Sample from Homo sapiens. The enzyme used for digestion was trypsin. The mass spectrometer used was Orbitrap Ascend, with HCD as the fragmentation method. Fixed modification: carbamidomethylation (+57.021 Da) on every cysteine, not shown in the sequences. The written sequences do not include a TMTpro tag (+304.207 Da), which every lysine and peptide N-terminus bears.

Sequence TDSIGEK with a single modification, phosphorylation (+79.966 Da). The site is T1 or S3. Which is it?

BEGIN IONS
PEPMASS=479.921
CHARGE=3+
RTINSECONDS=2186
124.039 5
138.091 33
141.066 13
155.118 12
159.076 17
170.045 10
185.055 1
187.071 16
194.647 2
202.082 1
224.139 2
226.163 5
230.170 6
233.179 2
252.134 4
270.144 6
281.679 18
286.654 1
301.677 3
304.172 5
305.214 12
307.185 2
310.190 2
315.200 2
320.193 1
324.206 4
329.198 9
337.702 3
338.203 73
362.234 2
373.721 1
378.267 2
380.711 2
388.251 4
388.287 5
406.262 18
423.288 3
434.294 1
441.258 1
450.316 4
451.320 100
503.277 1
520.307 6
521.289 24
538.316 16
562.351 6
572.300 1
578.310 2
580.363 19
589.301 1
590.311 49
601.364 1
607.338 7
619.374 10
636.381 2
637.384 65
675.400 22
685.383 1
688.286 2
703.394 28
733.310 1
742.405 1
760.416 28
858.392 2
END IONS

S3 accounts for b1 at 406.262 and b2 at 521.289, which T1 cannot do. The answer is S3, corresponding to TDS(ph)IGEK.

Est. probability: 99%
Peak labels: 451.320 -> y1, 637.384 -> y3, 590.311 -> b3-98, 703.394 -> b4-98, 760.416 -> b5-98, 521.289 -> b2, 580.363 -> y2, 406.262 -> b1, 281.679 -> y2-18^2+, 159.076 -> int GE-28, 187.071 -> int GE, 305.214 -> intact tag, 619.374 -> y3-18, 562.351 -> y2-18, 226.163 -> y1^2+, 378.267 -> a1, 310.190 -> y3-18^2+, 858.392 -> b5, 688.286 -> b3, 503.277 -> b2-18, 434.294 -> y1-17